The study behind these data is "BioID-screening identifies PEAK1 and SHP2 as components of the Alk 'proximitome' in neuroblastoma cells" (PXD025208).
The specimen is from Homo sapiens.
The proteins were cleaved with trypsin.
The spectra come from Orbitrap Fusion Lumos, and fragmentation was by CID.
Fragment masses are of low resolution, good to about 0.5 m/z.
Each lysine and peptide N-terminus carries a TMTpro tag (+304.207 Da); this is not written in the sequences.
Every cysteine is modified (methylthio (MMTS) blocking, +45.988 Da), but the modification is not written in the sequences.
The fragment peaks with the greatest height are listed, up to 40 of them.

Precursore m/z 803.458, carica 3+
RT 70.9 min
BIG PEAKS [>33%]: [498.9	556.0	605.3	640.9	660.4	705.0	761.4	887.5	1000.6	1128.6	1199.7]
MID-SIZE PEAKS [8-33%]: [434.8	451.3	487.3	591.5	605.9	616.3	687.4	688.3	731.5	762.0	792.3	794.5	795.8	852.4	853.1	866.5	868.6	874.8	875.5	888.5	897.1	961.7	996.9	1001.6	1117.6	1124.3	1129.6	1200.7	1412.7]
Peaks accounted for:
487.3  y4
616.3  y5
687.4  y6
887.5  y8
1000.6  y9
1128.6  y10
1199.7  y11
1412.7  y13
874.8  y16(2+)
660.4  b3
731.5  b4
868.6  b5
434.8  b5(2+)
498.9  b6(2+)
556.0  b7(2+)
605.3  b8(2+)
640.9  b9(2+)
705.0  b10(2+)
761.4  b11(2+)
897.1  b14(2+)
961.7  b15(2+)
1117.6  b18(2+)
591.5  y11-H2O(2+)
688.3  y6 isotope
888.5  y8 isotope
1001.6  y9 isotope
1129.6  y10 isotope
1200.7  y11 isotope
Assignment: ILEAHQNVAQLSLAEAQLR
Estimated probability: 99%
Calculated monoisotopic mass: 2407.3508 Da
Bonds covered: 13 of 18
From protein: Fermitin family homolog 3 (FERMT3, Q86UX7)
Position in protein: 524-542
Protein's organism: Homo sapiens
Precursor neutral mass: 2407.352 Da
Residues whose order the peaks leave open: I1-E3, S12-L13, A16-L18